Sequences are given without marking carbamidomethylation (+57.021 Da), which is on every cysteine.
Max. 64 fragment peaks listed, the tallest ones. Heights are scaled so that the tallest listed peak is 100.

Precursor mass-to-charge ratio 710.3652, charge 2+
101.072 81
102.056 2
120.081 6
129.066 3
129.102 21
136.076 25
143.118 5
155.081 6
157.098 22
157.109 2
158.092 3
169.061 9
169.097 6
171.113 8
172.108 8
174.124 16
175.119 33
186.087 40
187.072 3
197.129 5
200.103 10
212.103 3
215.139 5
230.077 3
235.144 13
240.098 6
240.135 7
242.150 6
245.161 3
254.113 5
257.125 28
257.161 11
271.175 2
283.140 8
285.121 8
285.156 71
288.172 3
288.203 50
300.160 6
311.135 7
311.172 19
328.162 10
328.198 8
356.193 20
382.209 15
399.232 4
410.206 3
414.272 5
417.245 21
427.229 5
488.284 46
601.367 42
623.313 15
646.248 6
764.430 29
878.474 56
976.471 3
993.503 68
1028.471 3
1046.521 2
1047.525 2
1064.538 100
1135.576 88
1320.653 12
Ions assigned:
y1 +R: 175.119
y2 +L: 288.203
y3 +E: 417.245
y4 +A: 488.284
y5 +L: 601.367
y6 +Y: 764.430
y7 +N: 878.474
y8 +D: 993.503
y9 +A: 1064.538
y10 +A: 1135.576
y12 +GQ: 1320.653
b2 +VG: 157.098
b3 +Q: 285.156
b4 +A: 356.193
b5 +A: 427.229
y1-H2O: 157.109
y1-NH3: 158.092
y2-NH3: 271.175
y3-H2O: 399.232
y8-NH3: 976.471
y9-H2O: 1046.521
y11-H2O^2: 623.313
b5-NH3: 410.206
a2: 129.102
a3: 257.161
a4: 328.198
internal-QA-CO: 172.108
internal-GQ: 186.087
internal-AD: 187.072
internal-QA: 200.103
internal-DN: 230.077
internal-GQA: 257.125
internal-GQAA: 328.162
immonium Q: 101.072
immonium E: 102.056
immonium Y: 136.076
y9-H2O+i: 1047.525
Ranking:
* VGQAADNYLAELR 99%
Modifications: none
Formula: C61H98N18O21
Calculated monoisotopic mass: 1418.7154 Da
Precursor mass error: +0.3 ppm
Share of listed intensity explained: 83%
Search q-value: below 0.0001
Source protein: Parvulin-like PPIase (Pden_0899, A1B0G6)
Residues: 403-415
Taxon: Paracoccus denitrificans
Neutral mass: 1418.716 Da
Order not shown by the fragments: none

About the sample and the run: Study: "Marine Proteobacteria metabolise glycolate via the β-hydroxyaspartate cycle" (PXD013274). organism=Paracoccus denitrificans PD1222. The sample: strain: PD1222; material: cells; time: mid-exponential phase; extract: SDS lysate, tryptic peptides (SP3). Cleavage enzyme: trypsin. Measurements were performed with Q Exactive as the instrument.